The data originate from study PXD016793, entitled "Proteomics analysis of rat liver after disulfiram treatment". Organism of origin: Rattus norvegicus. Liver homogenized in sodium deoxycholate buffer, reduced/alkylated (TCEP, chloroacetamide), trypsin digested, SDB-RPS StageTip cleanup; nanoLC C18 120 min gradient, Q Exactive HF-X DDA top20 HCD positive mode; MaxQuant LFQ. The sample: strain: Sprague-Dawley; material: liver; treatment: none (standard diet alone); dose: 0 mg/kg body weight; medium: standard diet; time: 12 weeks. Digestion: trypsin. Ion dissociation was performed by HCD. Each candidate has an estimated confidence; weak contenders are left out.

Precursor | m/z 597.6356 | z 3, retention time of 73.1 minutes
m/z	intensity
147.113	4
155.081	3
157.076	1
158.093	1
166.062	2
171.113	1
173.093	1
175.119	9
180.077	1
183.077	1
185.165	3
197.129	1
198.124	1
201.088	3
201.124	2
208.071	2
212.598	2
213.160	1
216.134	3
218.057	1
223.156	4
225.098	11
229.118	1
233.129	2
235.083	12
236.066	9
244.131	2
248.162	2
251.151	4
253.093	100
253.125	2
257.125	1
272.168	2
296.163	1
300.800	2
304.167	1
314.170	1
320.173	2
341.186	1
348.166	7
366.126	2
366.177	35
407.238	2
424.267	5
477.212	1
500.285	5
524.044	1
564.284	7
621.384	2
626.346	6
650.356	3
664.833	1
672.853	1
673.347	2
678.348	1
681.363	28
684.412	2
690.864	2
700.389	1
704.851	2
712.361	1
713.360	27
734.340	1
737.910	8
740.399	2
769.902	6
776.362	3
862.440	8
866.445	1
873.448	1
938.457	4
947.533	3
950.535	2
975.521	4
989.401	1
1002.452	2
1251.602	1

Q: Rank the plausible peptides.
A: DHLPGLRPEPDIM(+15.99)ER (99%)

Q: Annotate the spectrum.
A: 155.081 [internal PG] | 158.093 [y1-NH3] | 171.113 [internal GL] | 175.119 [y1] | 201.124 [internal DI-CO] | 223.156 [internal HL-CO] | 225.098 [a2] | 229.118 [internal DI] | 235.083 [b2-H2O] | 251.151 [internal HL] | 253.093 [b2] | 304.167 [y2] | 348.166 [b3-H2O] | 366.177 [b3] | 424.267 [internal PGLR] | 500.285 [y4-CH4SO] | 564.284 [y4] | 664.833 [y11++] | 681.363 [y12-CH4SO++] | 704.851 [y12-NH3++] | 712.361 [y6-CH4SO] | 713.360 [y12++] | 769.902 [y13++] | 776.362 [y6] | 938.457 [y8-CH4SO] | 1002.452 [y8]